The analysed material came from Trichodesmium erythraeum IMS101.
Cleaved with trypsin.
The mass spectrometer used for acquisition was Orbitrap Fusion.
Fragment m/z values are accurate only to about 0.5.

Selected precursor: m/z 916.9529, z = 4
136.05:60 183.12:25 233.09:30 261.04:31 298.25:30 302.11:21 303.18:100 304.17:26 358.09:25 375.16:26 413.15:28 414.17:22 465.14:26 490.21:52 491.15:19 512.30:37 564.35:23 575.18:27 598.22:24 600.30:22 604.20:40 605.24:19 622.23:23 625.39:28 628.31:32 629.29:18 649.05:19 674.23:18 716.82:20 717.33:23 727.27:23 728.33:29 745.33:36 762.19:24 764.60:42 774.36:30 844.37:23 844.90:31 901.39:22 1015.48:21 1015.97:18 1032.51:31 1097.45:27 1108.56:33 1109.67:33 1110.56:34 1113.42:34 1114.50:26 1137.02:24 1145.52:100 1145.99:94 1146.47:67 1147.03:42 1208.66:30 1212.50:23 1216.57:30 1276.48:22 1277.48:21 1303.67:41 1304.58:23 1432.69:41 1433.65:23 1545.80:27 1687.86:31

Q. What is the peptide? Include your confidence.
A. GFSPLM[Oxidation]PGFYYVPYNDIAAIESAIEELDKDKR
Confidence: 0.99

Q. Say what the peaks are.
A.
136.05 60 immonium Y
183.12 25 ?
233.09 30 ?
261.04 31 ?
298.25 30 ?
302.11 21 ?
303.18 100 y2
304.17 26 ?
358.09 25 ?
375.16 26 ?
413.15 28 ?
414.17 22 ?
465.14 26 ?
490.21 52 ?
491.15 19 ?
512.30 37 ?
564.35 23 ?
575.18 27 ?
598.22 24 ?
600.30 22 ?
604.20 40 ?
605.24 19 ?
622.23 23 ?
625.39 28 ?
628.31 32 ?
629.29 18 ?
649.05 19 ?
674.23 18 ?
716.82 20 ?
717.33 23 y12++
727.27 23 ?
728.33 29 b7-H2O
745.33 36 ?
762.19 24 ?
764.60 42 ?
774.36 30 y6
844.37 23 ?
844.90 31 y15++
901.39 22 y16++
1015.48 21 y18++ or y8-NH3
1015.97 18 ?
1032.51 31 y8
1097.45 27 y19++
1108.56 33 ?
1109.67 33 ?
1110.56 34 ?
1113.42 34 b10
1114.50 26 b10 isotope
1137.02 24 y20-NH3++ or y20-H2O++
1145.52 100 ?
1145.99 94 y20++
1146.47 67 ?
1147.03 42 ?
1208.66 30 ?
1212.50 23 ?
1216.57 30 y10
1276.48 22 b11 or y22++
1277.48 21 ?
1303.67 41 y11
1304.58 23 y11 isotope
1432.69 41 y12
1433.65 23 y12 isotope
1545.80 27 y13
1687.86 31 y15

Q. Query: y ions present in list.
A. y2, y6, y8, y10, y11, y12, y13, y15, y16, y19 and y20.

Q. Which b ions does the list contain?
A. b10.